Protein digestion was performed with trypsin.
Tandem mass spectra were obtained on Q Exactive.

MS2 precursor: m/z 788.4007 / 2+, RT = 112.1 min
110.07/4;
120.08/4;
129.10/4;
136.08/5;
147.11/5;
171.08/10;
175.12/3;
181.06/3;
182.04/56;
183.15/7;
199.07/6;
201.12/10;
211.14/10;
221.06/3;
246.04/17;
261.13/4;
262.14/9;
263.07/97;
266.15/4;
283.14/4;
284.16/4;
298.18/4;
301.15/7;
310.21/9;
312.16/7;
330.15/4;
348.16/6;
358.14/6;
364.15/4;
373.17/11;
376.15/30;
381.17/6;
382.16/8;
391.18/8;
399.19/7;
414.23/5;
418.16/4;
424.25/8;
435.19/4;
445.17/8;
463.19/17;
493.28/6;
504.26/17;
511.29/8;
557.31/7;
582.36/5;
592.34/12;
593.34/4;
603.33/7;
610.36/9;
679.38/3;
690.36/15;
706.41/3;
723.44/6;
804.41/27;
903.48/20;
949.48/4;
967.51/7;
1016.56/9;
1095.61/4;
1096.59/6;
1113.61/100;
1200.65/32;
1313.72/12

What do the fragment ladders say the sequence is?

Since the precursor at m/z 788.4007 has charge 2+, its neutral mass is 1574.787 Da.

y ladder, starting at 19.018 for water plus a proton, read from the C-terminus:
y1 147.11: +128.09 = K
y2 262.14: +115.03 = D
y3 391.18: +129.04 = E
y4 504.26: +113.08 = L/I
y5 603.33: +99.07 = V
y6 690.36: +87.03 = S
y7 804.41: +114.05 = N
y8 903.48: +99.07 = V
y9 1016.56: +113.08 = L/I
y10 1113.61: +97.05 = P
y11 1200.65: +87.04 = S
y12 1313.72: +113.07 = L/I
Intact peptide (MH+) less the final y ion: 262.07 = a gap that may be D + M(+15.99), or M + M (this step gives no order)

From a start of one proton (1.007), the b ions read from the N-terminal end:
b2 263.07: +262.06 = a gap that may be D + M(+15.99), or M + M (this step gives no order)
b3 376.15: +113.08 = L/I
b4 463.19: +87.04 = S

Combined: <262.06>LSPLVNSVLEDK. These steps give only the mass of each gap. Each L may be isoleucine.

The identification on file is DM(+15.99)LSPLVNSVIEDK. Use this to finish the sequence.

Gap 262.06 -> DM(+15.99) (262.062)
The peptide's calculated mass is 1574.786 Da.

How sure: confident
Fragment matches:
  129.10 y1-H2O+
  147.11 y1+
  183.15 int PL-CO
  199.07 b2-CH4SO+
  201.12 int LS
  211.14 int PL
  261.13 int M(+15.99)L
  262.14 y2+
  263.07 b2+
  283.14 int VNS-H2O
  298.18 int LSP
  301.15 int VNS
  310.21 int PLV
  312.16 b3-CH4SO+
  348.16 a3+
  358.14 b3-H2O+
  373.17 y3-H2O+
  376.15 b3+
  391.18 y3+
  399.19 b4-CH4SO+
  414.23 int LVNS
  424.25 int PLVN
  435.19 a4+
  445.17 b4-H2O+
  463.19 b4+
  504.26 y4+
  511.29 int PLVNS
  557.31 y10++
  603.33 y5+
  610.36 int PLVNSV
  690.36 y6+
  804.41 y7+
  903.48 y8+
  1016.56 y9+
  1095.61 y10-H2O+
  1096.59 y10-NH3+
  1113.61 y10+
  1200.65 y11+
  1313.72 y12+